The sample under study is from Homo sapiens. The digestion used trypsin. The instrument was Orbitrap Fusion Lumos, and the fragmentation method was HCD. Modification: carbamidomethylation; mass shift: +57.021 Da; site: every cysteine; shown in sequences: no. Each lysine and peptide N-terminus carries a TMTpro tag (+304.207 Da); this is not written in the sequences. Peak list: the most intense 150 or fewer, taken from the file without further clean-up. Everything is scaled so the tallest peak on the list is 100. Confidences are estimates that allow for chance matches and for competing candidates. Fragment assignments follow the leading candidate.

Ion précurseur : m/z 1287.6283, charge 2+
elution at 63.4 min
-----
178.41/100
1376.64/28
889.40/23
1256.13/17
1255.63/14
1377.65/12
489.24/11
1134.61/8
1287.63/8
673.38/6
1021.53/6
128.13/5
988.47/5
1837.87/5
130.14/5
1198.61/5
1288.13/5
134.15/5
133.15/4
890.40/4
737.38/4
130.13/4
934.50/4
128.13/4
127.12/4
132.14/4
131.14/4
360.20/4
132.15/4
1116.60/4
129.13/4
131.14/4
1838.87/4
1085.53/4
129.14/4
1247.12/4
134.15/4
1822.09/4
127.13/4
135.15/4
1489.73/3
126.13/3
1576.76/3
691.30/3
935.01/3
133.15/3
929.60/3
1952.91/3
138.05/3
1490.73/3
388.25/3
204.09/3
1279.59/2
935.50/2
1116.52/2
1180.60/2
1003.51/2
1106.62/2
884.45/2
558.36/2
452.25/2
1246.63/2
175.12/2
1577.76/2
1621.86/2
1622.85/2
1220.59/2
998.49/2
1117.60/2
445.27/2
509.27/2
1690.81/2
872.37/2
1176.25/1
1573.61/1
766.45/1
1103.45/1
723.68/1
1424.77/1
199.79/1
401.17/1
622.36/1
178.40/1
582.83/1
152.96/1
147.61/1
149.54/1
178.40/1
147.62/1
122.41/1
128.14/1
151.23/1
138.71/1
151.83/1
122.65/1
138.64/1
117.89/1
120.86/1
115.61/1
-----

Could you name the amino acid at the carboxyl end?
Arginine (R).

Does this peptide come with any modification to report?
Yes, modified as follows: oxidation on M1.

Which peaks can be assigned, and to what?
y1 +R	175.12
y4 +GGA	360.20
y5 +E	489.24
y7 +SD	691.30
y9 +PT	889.40
y10 +V	988.47
y11 +Q	1116.52
y12 +Y	1279.59
y13 +P	1376.64
y14 +L	1489.73
y15 +S	1576.76
y16 +N	1690.81
y17 +F	1837.87
y18 +D	1952.91
b1 +M(+15.99)	452.25
b2 +G	509.27
b3 +L	622.36
b4 +D	737.38
b5 +F	884.45
b6 +N	998.49
b7 +S	1085.53
b8 +L	1198.61
y9-NH3	872.37
b2-CH4SO	445.27
b3-CH4SO	558.36
b4-CH4SO	673.38
b6-CH4SO	934.50
b7-CH4SO	1021.53
b8-CH4SO	1134.61
b8-H2O	1180.60
b12-CH4SO	1621.86
precursor-CH4SO++	1255.63
precursor++	1287.63
internal PTSD	401.17
tag reporter	126.13
tag reporter	127.12
tag reporter	127.13
tag reporter	128.13
tag reporter	128.13
tag reporter	128.14
tag reporter	129.13
tag reporter	129.14
tag reporter	130.13
tag reporter	130.14
tag reporter	131.14
tag reporter	131.14
tag reporter	132.14
tag reporter	132.15
tag reporter	133.15
tag reporter	133.15
tag reporter	134.15
tag reporter	134.15
tag reporter	135.15
y9 isotope	890.40
b6-CH4SO isotope	935.50
precursor-CH4SO++ isotope	1256.13
precursor++ isotope	1288.13
y13 isotope	1377.65
y14 isotope	1490.73
y15 isotope	1577.76
y17 isotope	1838.87

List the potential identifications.
M(+15.99)GLDFNSLPYQVPTSDEGGAR, probability 0.99